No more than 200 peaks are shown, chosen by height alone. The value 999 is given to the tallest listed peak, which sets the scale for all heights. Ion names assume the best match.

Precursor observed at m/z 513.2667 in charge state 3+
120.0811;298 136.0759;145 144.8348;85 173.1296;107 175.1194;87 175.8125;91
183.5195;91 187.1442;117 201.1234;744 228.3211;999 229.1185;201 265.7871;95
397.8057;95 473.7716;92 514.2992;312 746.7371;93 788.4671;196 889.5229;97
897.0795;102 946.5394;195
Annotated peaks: 175.1194 y1 +R; 788.4671 y7; 889.5229 y8 +T; 946.5394 y9 +G; 473.7716 y9²⁺; 229.1185 b2 +DL; 201.1234 a2; 120.0811 imm(F)
Proposed sequence: DLDTFGTSAVEVKR, highly likely
Modifications: none
Elemental formula: C66H108N18O24
Monoisotopic mass: 1536.7784 Da
Precursor mass error: -0.1 ppm
Matched intensity: 45%
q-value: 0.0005
Protein: LysM domain/BON superfamily protein (NCTC10529_01113, A0AAX2J3G1)
Protein positions: 383-396
Neutral mass: 1536.778 Da
Order not fixed by the main ion series: D1-L2, D3-F5, S8-K13

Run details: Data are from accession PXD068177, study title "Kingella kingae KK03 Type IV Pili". Sample from Kingella kingae PYKK081. The sample was digested using trypsin. Measurements were performed with Orbitrap Exploris 480 as the instrument.